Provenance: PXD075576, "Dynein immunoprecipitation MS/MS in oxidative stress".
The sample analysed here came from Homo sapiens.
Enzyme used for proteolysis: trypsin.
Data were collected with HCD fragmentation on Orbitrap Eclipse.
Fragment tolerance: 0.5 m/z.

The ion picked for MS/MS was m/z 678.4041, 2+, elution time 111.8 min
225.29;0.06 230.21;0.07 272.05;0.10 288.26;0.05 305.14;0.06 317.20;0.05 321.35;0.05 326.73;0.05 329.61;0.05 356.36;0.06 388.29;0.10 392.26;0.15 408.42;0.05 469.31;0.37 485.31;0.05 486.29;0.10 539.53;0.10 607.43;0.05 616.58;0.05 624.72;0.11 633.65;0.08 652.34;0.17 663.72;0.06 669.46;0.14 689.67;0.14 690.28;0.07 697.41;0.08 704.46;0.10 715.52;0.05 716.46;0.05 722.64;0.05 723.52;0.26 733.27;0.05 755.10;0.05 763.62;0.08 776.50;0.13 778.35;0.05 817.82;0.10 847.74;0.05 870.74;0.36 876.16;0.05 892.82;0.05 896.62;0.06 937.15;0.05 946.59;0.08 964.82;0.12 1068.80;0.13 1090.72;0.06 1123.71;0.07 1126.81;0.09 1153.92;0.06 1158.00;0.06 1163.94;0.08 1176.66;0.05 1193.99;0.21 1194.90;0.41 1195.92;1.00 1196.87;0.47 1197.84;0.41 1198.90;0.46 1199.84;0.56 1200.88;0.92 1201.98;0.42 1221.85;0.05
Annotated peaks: 288.26: y2+ +LR, 486.29: y4+ +PT, 704.46: y6+ +AF, 817.82: y7+ +L, 964.82: y8+ +F, 392.26: b1+ +[+304.2071]-S, 539.53: b2+ +F, 652.34: b3+ +L, 723.52: b4+ +A, 870.74: b5+ +F, 1068.80: b7+ +PT, 946.59: y8-H2O+, 624.72: a3+, 669.46: precursor-H2O++
Suggested sequence: [+304.2071]-SFLAFPTLR
Assignment confidence: 99%
PTMs: a TMTpro tag on the N-terminus
Precursor error: +0.2 ppm
Matched intensity: 20%
Backbone bonds with an ion: 6 of 8
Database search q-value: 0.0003
Protein: Agrin (AGRN, O00468)
Protein positions: 1381-1389
Organism: Homo sapiens
Residues the ladder does not order: P6-T7, L8-R9